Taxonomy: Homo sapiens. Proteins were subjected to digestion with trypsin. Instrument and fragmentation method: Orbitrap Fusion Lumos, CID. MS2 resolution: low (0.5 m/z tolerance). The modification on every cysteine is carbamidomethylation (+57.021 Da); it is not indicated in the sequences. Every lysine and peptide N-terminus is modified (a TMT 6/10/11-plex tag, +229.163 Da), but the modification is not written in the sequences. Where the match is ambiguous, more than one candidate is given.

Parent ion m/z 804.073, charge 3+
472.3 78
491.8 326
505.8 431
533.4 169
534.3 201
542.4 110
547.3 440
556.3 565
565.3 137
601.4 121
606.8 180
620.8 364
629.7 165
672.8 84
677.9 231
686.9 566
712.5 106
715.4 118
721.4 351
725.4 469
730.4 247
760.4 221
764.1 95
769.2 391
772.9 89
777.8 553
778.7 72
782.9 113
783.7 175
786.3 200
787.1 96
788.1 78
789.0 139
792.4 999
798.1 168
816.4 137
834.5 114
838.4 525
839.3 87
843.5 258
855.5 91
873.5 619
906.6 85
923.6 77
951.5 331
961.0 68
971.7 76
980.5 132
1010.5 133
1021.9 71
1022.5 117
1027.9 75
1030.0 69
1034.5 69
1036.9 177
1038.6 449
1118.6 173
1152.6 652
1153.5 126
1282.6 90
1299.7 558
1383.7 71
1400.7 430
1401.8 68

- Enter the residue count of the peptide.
  The peptide has 18 residues.

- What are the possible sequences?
  IEENTGHTFNSLLCNLYR
Est. probability: 99%
Other contenders: none close

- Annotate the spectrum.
  - b2, 472.3
- b7 2+, 505.8
- y4-H2O, 547.3
- b8 2+, 556.3
- y4, 565.3
- b3, 601.4
- b9-H2O 2+, 620.8
- b9 2+, 629.7
- b10-H2O 2+, 677.9
- b10 2+, 686.9
- b4, 715.4
- b11-H2O 2+, 721.4
- y5, 725.4
- b11 2+, 730.4
- y12-H2O 2+, 760.4
- y12 2+, 769.2
- y13-H2O 2+, 789.0
- b5, 816.4
- b13-H2O 2+, 834.5
- y6, 838.4
- y6 M+1, 839.3
- b13 2+, 843.5
- b6-H2O, 855.5
- b6, 873.5
- b14 2+, 923.6
- y7, 951.5
- y16-H2O 2+, 961.0
- b15-H2O 2+, 971.7
- b15 2+, 980.5
- b7, 1010.5
- b16-H2O 2+, 1027.9
- y17 2+, 1034.5
- b16 2+, 1036.9
- y8, 1038.6
- b17 2+, 1118.6
- y9, 1152.6
- y9 M+1, 1153.5
- y10, 1299.7
- y11-NH3, 1383.7
- y11, 1400.7
- y11 M+1, 1401.8

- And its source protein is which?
  Alpha-ketoglutarate-dependent dioxygenase alkB homolog 3 (ALKBH3, Q96Q83), residues 165 to 182.